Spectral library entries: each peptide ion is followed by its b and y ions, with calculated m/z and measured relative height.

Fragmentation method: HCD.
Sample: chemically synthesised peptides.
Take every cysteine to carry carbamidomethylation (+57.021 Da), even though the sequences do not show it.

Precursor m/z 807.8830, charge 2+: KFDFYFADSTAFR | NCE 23
175.1190=23% <y1>
276.1707=51% <b2>
322.1874=8% <y2>
391.1976=84% <b3>
393.2245=8% <y3>
494.2722=8% <y4>
538.2660=41% <b4>
539.2536=7% <y9(2+)>
581.3042=89% <y5>
612.7878=1% <y10(2+)>
696.3311=35% <y6>
701.3293=55% <b5>
743.8355=8% <y12(2+)>
767.3682=77% <y7>
848.3978=33% <b6>
914.4366=100% <y8>
919.4349=15% <b7>
1034.4618=33% <b8>
1077.5000=60% <y9>
1224.5684=48% <y10>
1293.5786=4% <b11>
1339.5953=59% <y11>
1486.6637=52% <y12>

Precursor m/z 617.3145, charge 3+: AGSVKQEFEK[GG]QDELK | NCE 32
129.0659=31% <b2>
147.1128=100% <y1>
216.0979=21% <b3>
260.1969=50% <y2>
315.1663=16% <b4>
389.2395=38% <y3>
437.7351=14% <y6(2+)>
443.2613=10% <b5>
504.2664=40% <y4>
571.3198=27% <b6>
575.7906=10% <y8(2+)>
632.3250=61% <y5>
700.3624=55% <b7>
731.3521=19% <b12(2+)>
768.3887=33% <y11(2+)>
847.4308=23% <b8>
861.4388=24% <y13(2+)>
874.4629=62% <y6>
889.9496=15% <y14(2+)>
976.4734=30% <b9>
1003.5055=27% <y7>

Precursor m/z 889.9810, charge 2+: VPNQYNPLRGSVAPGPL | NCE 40
197.1284=5% <b2>
229.1547=100% <y2>
286.1761=33% <y3>
311.1714=4% <b3>
383.2289=27% <y4>
439.2299=5% <b4>
454.2660=4% <y5>
602.2933=3% <b5>
613.8174=1% <b11(2+)>
716.3362=4% <b6>
853.4890=2% <y9>
1063.6259=11% <y11>
1082.5741=2% <b9>
1177.6688=7% <y12>
1226.6277=4% <b11>
1325.6960=3% <b12>
1340.7321=5% <y13>
1396.7332=4% <b13>
1468.7906=2% <y14>
1550.8074=1% <b15>
1582.8336=3% <y15>

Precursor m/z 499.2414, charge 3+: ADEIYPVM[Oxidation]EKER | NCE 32
175.1190=6% <y1>
187.0713=32% <b2>
304.1616=2% <y2>
316.1139=21% <b3>
354.6709=5% <y5(2+)>
404.2051=8% <y6(2+)>
429.1980=2% <b4>
432.2565=4% <y3>
452.7315=100% <y7(2+)>
534.2631=56% <y8(2+)>
561.2991=6% <y4>
590.8052=3% <y9(2+)>
655.3265=2% <y10(2+)>
708.3345=12% <y5>
712.8400=1% <y11(2+)>
807.4029=8% <y6>
904.4557=22% <y7>
1067.5190=3% <y8>

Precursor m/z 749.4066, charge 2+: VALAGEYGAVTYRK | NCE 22
147.1128=5% <y1>
171.1128=14% <b2>
284.1969=41% <b3>
303.2139=8% <y2>
355.2340=26% <b4>
541.2980=21% <b6>
567.3250=30% <y4>
572.2933=24% <y10(2+)>
607.8118=46% <y11(2+)>
664.3539=100% <y12(2+)>
666.3933=12% <y5>
676.3539=18% <b13(2+)>
699.8724=43% <y13(2+)>
704.3614=22% <b7>
794.4519=57% <y7>
832.4199=10% <b9>
957.5153=57% <y8>
1086.5579=20% <y9>
1143.5793=75% <y10>
1214.6165=32% <y11>
1327.7004=10% <y12>

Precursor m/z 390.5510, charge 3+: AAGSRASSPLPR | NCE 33
143.0815=11% <b2>
175.1190=8% <y1>
241.6579=4% <y4(2+)>
272.1717=15% <y2>
385.2558=3% <y3>
442.2591=1% <y8(2+)>
482.3085=15% <y4>
485.7751=4% <y9(2+)>
514.2858=100% <y10(2+)>
549.8044=58% <y11(2+)>
569.3406=5% <y5>
601.3052=1% <b7>
656.3726=7% <y6>
688.3373=3% <b8>
727.4097=10% <y7>

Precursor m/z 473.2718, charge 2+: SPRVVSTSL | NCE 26
132.1019=53% <y1>
219.1339=90% <y2>
270.1686=3% <b5(2+)>
313.6847=4% <b6(2+)>
320.1816=5% <y3>
341.1932=4% <b3>
364.2085=3% <b7(2+)>
407.2137=5% <y4>
407.7245=5% <b8(2+)>
440.2616=7% <b4>
506.2820=1% <y5>
539.3300=45% <b5>
626.3621=35% <b6>
727.4097=100% <b7>
814.4418=100% <b8>

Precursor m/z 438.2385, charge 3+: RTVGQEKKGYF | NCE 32
166.0863=100% <y1>
207.6266=2% <b4(2+)>
258.1561=24% <b2>
271.6559=1% <b5(2+)>
321.6841=2% <y5(2+)>
329.1496=6% <y2>
336.1772=2% <b6(2+)>
357.2245=31% <b3>
400.2247=1% <b7(2+)>
414.2459=57% <b4>
464.2722=16% <b8(2+)>
478.7455=1% <y8(2+)>
492.7829=33% <b9(2+)>
528.2797=2% <y9(2+)>
542.3045=33% <b5>
574.3146=32% <b10(2+)>
642.3610=14% <y5>
671.3471=34% <b6>
771.4036=9% <y6>
799.4421=23% <b7>
927.5370=4% <b8>
956.4836=3% <y8>

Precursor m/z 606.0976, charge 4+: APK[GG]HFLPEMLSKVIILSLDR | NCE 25
175.1190=2% <y1>
245.6346=3% <y4(2+)>
290.1459=3% <y2>
302.1767=5% <y5(2+)>
348.1848=6% <b5(2+)>
358.7187=2% <y6(2+)>
403.2299=8% <y3>
404.7269=66% <b6(2+)>
411.2350=1% <b3>
415.2607=4% <y7(2+)>
453.2532=5% <b7(2+)>
464.7949=1% <y8(2+)>
490.2620=32% <y4>
506.2971=4% <y13(3+)>
517.7745=7% <b8(2+)>
528.8424=1% <y9(2+)>
531.6254=4% <b13(3+)>
538.6480=90% <y14(3+)>
548.2939=4% <b4>
569.3201=10% <b14(3+)>
572.3585=4% <y10(2+)>
576.3427=1% <y15(3+)>
583.2948=5% <b9(2+)>
603.3461=30% <y5>
607.0148=12% <b15(3+)>
628.9005=5% <y11(2+)>
639.8368=6% <b10(2+)>
644.7095=9% <b16(3+)>
673.7202=3% <b17(3+)>
683.3528=4% <b11(2+)>
694.4207=11% <y12(2+)>
695.3624=5% <b5>
716.4301=20% <y6>
747.4003=6% <b12(2+)>
751.7645=2% <y18(3+)>
758.9420=8% <y13(2+)>
784.1154=2% <y19(3+)>
796.9345=11% <b13(2+)>
807.4684=100% <y14(2+)>
808.4464=64% <b6>
829.5142=11% <y7>
853.4766=19% <b14(2+)>
864.0104=2% <y15(2+)>
910.0186=15% <b15(2+)>
928.5826=2% <y8>
966.5606=3% <b16(2+)>
1278.6664=2% <b10>

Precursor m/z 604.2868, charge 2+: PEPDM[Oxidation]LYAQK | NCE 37
147.1128=40% <y1>
227.1026=100% <b2>
275.1714=20% <y2>
324.1554=3% <b3>
346.2085=51% <y3>
439.1823=5% <b4>
491.2391=30% <y8(2+)>
509.2718=62% <y4>
586.2177=11% <b5>
622.3559=27% <y5>
699.3018=13% <b6>
769.3913=22% <y6>
862.3651=3% <b7>
884.4182=28% <y7>
933.4022=3% <b8>
981.4710=48% <y8>
1110.5135=3% <y9>

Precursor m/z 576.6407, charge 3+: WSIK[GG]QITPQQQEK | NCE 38
147.1128=12% <y1>
274.1186=12% <b2>
276.1554=5% <y2>
315.1739=4% <b4(2+)>
379.1956=21% <y6(2+)>
404.2140=10% <y3>
429.7194=2% <y7(2+)>
532.2725=17% <y4>
629.3406=7% <b4>
660.3311=14% <y5>
757.3839=100% <y6>
858.4316=21% <y7>
870.4832=2% <b6>
971.5156=4% <y8>
1099.5742=3% <y9>

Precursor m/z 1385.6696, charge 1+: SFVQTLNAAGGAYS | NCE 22
454.1932=4% <y5>
462.2347=6% <b4>
563.2824=7% <b5>
596.2675=6% <y7>
676.3665=20% <b6>
710.3104=45% <y8>
790.4094=21% <b7>
823.3945=17% <y9>
861.4465=97% <b8>
924.4421=19% <y10>
932.4836=77% <b9>
989.5051=31% <b10>
1046.5265=37% <b11>
1052.5007=21% <y11>
1117.5636=100% <b12>
1151.5691=10% <y12>
1280.6270=67% <b13>

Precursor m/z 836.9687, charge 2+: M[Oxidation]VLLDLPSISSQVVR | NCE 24
175.1190=2% <y1>
247.1111=18% <b2>
274.1874=2% <y2>
360.1952=35% <b3>
373.2558=2% <y3>
473.2792=11% <b4>
588.3062=27% <b5>
657.3748=1% <y12(2+)>
675.3784=10% <y6>
701.3902=26% <b6>
713.9169=4% <y13(2+)>
788.4625=2% <y7>
875.4945=3% <y8>
972.5472=100% <y9>
998.5591=2% <b9>
1085.6313=16% <y10>
1200.6583=30% <y11>
1313.7423=21% <y12>
1426.8264=12% <y13>

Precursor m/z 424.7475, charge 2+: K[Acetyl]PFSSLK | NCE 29
147.1128=19% <y1>
260.1969=4% <y2>
268.1656=9% <b2>
339.6947=22% <y6(2+)>
347.2289=6% <y3>
415.2340=8% <b3>
434.2609=15% <y4>
502.2660=2% <b4>
581.3293=29% <y5>
589.2980=5% <b5>
678.3821=100% <y6>
702.3821=2% <b6>